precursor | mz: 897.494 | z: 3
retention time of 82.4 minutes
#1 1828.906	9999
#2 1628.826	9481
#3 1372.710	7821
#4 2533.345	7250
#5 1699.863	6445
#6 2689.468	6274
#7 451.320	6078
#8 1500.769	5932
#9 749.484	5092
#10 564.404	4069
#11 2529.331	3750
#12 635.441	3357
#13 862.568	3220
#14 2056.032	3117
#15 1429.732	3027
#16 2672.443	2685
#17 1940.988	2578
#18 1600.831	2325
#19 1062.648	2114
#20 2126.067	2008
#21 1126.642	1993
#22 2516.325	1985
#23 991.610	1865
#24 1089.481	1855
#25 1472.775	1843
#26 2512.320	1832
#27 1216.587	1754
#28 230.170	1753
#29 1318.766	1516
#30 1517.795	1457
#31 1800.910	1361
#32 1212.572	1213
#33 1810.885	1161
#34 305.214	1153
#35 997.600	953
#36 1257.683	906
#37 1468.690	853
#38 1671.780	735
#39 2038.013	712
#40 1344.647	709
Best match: [TMTpro]-MK[TMTpro]EEMDGAQAELNALK[TMTpro]
Assignment confidence: 99%
Mods: a TMTpro tag on the N-terminus, a TMTpro tag on K2 and a TMTpro tag on K16; Elemental formula: C97[13C]21H199N23[15N]6O36S2; Backbone bonds with an ion: 13 of 15; Protein: Tumor susceptibility gene 101 protein (Tsg101, Q6IRE4); Location: 243-258; Observed mass: 2689.460 Da; Order not shown by the fragments: M1-E3
Annotated peaks: {"305.21": "whole tag", "451.32": "y(1)", "564.40": "y(2)", "635.44": "y(3)", "749.48": "y(4)", "862.57": "y(5)", "991.61": "y(6)", "997.60": "b(3)", "1062.65": "y(7)", "1126.64": "b(4)", "1257.68": "b(5)", "1318.77": "y(10)", "1372.71": "b(6)", "1429.73": "b(7)", "1472.78": "a(8)", "1500.77": "b(8)", "1600.83": "a(9)", "1628.83": "b(9)", "1699.86": "b(10)", "1800.91": "a(11)", "1810.89": "b(11)-H2O", "1828.91": "b(11)", "2038.01": "b(13)-H2O", "2056.03": "b(13)"}

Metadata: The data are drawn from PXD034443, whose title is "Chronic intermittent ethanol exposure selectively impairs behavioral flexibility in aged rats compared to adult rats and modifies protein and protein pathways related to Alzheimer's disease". Origin (species): Rattus norvegicus. Experimental condition: material: hippocampus; time: young adult (8 weeks old at start); tmt mix: ethanol gavage and water gavage rats; fraction: 1. enzyme=trypsin. Measurements were performed with Q Exactive HF as the instrument.